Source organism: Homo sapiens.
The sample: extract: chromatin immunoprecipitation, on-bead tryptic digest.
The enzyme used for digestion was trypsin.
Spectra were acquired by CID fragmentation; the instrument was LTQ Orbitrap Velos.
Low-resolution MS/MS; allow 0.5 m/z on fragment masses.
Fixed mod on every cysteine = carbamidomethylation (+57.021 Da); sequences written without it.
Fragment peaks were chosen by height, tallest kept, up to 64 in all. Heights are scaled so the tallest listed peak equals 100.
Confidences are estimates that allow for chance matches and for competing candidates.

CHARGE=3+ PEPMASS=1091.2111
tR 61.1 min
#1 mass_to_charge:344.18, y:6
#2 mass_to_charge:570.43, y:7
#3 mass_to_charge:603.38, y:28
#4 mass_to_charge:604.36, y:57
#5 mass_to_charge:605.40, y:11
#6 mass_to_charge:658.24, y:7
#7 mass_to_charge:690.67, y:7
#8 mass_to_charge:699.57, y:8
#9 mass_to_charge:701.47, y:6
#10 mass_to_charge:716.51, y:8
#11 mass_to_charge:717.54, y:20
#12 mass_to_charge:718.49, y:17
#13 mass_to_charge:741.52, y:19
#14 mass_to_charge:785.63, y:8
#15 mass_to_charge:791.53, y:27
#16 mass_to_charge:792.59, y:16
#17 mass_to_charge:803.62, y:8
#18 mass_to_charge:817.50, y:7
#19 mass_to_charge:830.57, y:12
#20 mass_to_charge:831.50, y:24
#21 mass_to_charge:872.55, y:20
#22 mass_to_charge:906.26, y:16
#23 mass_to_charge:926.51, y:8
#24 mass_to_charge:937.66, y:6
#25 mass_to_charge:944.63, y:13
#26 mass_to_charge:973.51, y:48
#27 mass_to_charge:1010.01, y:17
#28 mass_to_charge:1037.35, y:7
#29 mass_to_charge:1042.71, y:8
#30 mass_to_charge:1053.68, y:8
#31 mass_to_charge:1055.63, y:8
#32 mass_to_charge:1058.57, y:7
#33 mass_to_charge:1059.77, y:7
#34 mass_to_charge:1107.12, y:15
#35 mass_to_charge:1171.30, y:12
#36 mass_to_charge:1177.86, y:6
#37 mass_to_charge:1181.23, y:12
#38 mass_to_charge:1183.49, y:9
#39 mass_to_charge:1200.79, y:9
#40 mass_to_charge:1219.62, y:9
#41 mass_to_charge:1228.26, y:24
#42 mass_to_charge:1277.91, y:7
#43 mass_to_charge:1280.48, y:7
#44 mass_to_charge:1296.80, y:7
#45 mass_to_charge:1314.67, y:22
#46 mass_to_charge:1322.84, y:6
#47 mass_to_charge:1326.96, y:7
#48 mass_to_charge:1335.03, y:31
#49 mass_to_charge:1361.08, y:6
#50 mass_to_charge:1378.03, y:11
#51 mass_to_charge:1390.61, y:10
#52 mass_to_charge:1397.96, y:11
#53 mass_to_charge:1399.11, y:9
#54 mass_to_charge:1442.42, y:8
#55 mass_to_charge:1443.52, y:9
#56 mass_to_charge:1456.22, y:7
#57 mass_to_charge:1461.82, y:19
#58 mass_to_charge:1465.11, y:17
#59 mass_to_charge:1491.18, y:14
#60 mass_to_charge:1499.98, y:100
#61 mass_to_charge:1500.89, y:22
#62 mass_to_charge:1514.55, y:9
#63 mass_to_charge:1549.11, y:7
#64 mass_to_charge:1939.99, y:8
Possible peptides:
1) IMVMENVNKPQLWNIFNQVTMHSQDVR [99%]
Observed mass: 3270.611 Da
Ion assignments: 344.18 b3; 604.36 y5 or b5; 699.57 b12++; 701.47 b6-NH3; 741.52 y6; 817.50 b7; 872.55 y7; 906.26 b15++; 973.51 y8; 1010.01 y25+++; 1053.68 y26+++; 1055.63 y9-NH3; 1058.57 y17++; 1059.77 b9; 1107.12 y18++; 1171.30 y19++; 1200.79 b20++ or y10; 1228.26 y20++; 1277.91 y21++; 1296.80 y11-H2O; 1314.67 y11; 1335.03 y22++ or b22++; 1397.96 b12; 1399.11 b12 M+1; 1442.42 b24++; 1461.82 y12; 1465.11 y24++; 1499.98 b25++; 1514.55 y25++; 1939.99 b16-H2O